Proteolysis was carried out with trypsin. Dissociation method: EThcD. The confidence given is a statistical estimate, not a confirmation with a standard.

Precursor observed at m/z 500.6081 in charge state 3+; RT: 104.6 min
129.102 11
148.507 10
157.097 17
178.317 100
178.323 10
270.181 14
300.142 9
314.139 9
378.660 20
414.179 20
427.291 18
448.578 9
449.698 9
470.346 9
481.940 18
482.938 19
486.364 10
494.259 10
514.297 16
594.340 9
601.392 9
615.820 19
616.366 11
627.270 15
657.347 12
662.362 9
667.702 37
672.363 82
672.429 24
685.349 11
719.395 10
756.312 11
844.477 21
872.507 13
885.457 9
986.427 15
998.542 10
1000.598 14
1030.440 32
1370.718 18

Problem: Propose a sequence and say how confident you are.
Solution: GVLSELDIDPWKK
Confidence: 99%
Competing matches: n/a

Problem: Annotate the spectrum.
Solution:
129.102	a2
157.097	b2
270.181	b3
448.578	y11^3
615.820	y10^2
616.366	c6
657.347	z5
672.363	y11^2
844.477	c8
885.457	z7
998.542	z8
1370.718	c12
Likely co-fragmented peptide: HM[Oxidation]GWVEAADLIIK [z=3] - y4 486.364, y5 601.392, b5 627.270, y6 672.429, b6 756.312, y8 872.507